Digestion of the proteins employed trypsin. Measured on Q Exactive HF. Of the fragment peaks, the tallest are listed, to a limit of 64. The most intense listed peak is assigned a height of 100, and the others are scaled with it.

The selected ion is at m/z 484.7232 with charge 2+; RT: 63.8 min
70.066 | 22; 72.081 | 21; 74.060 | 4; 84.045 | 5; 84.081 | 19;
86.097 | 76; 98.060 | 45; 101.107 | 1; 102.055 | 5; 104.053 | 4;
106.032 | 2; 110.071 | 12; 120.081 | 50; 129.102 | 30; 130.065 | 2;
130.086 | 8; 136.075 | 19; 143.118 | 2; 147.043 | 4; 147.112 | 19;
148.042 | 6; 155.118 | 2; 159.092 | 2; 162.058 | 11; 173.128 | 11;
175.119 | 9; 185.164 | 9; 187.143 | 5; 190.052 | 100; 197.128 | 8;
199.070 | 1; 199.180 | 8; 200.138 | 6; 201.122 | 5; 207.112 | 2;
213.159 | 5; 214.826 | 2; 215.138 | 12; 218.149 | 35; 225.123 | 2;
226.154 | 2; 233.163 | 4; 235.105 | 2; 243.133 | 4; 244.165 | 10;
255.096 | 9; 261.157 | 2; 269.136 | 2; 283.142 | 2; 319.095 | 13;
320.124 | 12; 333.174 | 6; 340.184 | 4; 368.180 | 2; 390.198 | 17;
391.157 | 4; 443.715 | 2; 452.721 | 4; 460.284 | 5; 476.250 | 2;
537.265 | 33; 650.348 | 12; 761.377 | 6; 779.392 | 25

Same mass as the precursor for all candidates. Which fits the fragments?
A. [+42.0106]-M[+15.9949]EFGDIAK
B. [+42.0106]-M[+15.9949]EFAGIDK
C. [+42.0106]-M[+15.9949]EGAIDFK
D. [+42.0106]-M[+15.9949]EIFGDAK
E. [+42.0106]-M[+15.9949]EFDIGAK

It is D, [+42.0106]-M[+15.9949]EIFGDAK. b and y ions that find a matching peak: 7 for A, 6 for B, 6 for C, 10 for D and 7 for E.

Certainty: confident, 99%
Ion assignments:
190.052	b1
86.097	L/I immonium
120.081	F immonium
218.149	y2
537.265	y5
129.102	y1-H2O
779.392	y7
84.081	K-NH3 immonium
147.112	y1
390.198	y4
319.095	b2
215.138	int EI-CO
320.124	int FGD
650.348	y6
162.058	a1
255.096	b2-CH4SO
130.086	y1-NH3
333.174	y3
761.377	y7-H2O
200.138	y2-H2O
84.045	E-H2O immonium
102.055	E immonium
201.122	y2-NH3
243.133	int EI
391.157	int FGDA
452.721	prec-CH4SO(2+)
233.163	int IF-CO
104.053	M immonium
225.123	int EI-H2O
368.180	b3-CH4SO
269.136	y5(2+)
261.157	int IF
101.107	K immonium